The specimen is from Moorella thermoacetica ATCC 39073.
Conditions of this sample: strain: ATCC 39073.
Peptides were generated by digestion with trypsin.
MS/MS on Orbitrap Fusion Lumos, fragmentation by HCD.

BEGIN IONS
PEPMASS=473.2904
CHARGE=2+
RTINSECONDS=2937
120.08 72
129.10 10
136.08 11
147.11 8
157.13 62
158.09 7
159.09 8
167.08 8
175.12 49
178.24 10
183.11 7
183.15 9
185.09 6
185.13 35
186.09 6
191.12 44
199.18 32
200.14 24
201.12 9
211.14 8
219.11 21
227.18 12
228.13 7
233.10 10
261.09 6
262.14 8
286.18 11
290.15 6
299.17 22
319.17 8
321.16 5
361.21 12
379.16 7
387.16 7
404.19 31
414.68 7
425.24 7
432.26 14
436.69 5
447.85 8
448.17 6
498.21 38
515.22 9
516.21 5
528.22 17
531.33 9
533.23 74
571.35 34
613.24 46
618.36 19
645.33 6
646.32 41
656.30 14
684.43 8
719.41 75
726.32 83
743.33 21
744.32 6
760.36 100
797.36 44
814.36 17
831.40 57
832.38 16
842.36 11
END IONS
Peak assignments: y1 at 175.12, y3 at 319.17, y4 at 432.26, y5 at 531.33, y6 at 618.36, y7 at 719.41, b2 at 227.18, b7 at 684.43, y1-NH3 at 158.09, a2 at 199.18
Suggested sequence: LLTSVLGSR, confident
Theoretical neutral mass: 944.5655 Da | Bonds covered: 7 of 8 | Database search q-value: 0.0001 | Order not fixed by the main ion series: none
Likely interfering peptide: FALDC[+57.0215]YR (2+, m/z 472.72): b2 at 219.11, y3 at 498.21, y4 at 613.24, y5 at 726.32, y6 at 797.36